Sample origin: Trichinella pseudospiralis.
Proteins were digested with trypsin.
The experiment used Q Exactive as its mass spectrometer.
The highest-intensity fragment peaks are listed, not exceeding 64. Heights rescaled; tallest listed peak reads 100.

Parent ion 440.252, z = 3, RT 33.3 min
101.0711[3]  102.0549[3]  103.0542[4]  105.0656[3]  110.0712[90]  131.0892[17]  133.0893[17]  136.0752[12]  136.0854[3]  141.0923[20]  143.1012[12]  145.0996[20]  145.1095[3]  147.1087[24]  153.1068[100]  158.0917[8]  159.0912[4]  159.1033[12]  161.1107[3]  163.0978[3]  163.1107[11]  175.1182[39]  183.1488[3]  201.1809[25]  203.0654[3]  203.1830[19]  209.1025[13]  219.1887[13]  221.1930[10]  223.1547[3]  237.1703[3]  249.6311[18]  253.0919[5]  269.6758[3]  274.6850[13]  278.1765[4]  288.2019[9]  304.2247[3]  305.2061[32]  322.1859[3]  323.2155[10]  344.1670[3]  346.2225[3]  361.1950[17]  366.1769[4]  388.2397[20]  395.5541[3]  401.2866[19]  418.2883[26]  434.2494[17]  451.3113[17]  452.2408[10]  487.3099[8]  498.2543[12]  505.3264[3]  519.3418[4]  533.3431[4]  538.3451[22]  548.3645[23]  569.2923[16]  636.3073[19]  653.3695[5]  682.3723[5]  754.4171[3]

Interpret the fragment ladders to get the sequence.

The uncharged mass of the precursor at m/z 440.252 (3+) is 1317.734 Da.

y series read C-terminus first; origin at water plus a proton (19.018):
y1 175.1182: +156.1004 = R
y2 288.2019: +113.0837 = L/I
y3 401.2866: +113.0847 = L/I
y4 538.3451: +137.0585 = H
y5 653.3695: +115.0244 = D
y6 754.4171: +101.0476 = T
Interval from the last y ion to the full peptide (MH+): 564.32 = a gap, perhaps L/I + M(+15.99), or P + Y, after taking off the terminal +304.21

Combined: [564.32]TDHLLR. These steps give only the mass of each gap. Read L as L or I.

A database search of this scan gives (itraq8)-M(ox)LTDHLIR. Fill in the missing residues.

- (itraq8)-M(ox)L: calculated 564.325, observed 564.32
Total: 1317.738 Da calculated, 1317.734 Da from the precursor.

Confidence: 99%
Assignments: y1 (175.12), y2 (288.20), y3 (401.29), y4 (538.35), y4²⁺ (269.68), y5 (653.37), y6 (754.42), y7²⁺ (434.25), y1-NH3 (158.09), internal DHL (366.18), immonium H (110.07)